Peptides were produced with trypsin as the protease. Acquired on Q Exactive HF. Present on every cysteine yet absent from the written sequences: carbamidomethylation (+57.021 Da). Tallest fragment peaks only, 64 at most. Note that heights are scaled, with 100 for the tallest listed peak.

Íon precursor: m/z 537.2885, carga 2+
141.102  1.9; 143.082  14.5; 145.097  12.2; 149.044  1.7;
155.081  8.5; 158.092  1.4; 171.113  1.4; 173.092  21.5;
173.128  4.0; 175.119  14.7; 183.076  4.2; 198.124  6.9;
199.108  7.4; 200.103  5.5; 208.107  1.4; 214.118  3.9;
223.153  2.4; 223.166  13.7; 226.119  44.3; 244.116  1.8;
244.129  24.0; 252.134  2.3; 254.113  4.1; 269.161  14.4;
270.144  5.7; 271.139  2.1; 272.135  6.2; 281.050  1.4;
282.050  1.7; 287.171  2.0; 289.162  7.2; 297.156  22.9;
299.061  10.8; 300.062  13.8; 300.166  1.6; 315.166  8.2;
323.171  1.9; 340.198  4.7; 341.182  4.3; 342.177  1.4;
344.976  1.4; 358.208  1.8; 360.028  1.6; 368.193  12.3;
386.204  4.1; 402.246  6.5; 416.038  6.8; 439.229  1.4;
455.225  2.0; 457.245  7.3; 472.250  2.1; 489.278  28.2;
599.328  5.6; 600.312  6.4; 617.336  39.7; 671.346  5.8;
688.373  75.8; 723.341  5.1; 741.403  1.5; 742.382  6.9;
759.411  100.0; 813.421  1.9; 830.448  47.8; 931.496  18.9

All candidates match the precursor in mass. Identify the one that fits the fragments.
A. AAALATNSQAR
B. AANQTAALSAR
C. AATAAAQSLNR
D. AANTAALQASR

Answer C: AATAAAQSLNR. Per candidate, the matched b and y ions number 4 for A, 4 for B, 14 for C and 4 for D.

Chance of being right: 99%
Annotation: 143.082 = b2; 145.097 = internal-AT-CO; 155.081 = internal-AT-H2O; 158.092 = y1-NH3; 173.092 = internal-AT; 175.119 = y1; 200.103 = internal-AQ; 214.118 = internal-AAA; 226.119 = b3-H2O; 244.129 = b3; 271.139 = internal-AAQ; 272.135 = y2-NH3; 287.171 = a4; 289.162 = y2; 297.156 = b4-H2O; 300.166 = y5-H2O²⁺; 315.166 = b4; 342.177 = internal-AAAQ; 358.208 = a5; 368.193 = b5-H2O; 386.204 = b5; 402.246 = y3; 439.229 = b6-H2O; 457.245 = b6; 472.250 = y4-NH3; 489.278 = y4; 599.328 = y5-H2O; 600.312 = y5-NH3; 617.336 = y5; 671.346 = y6-NH3; 688.373 = y6; 741.403 = y7-H2O; 742.382 = y7-NH3; 759.411 = y7; 813.421 = y8-NH3; 830.448 = y8; 931.496 = y9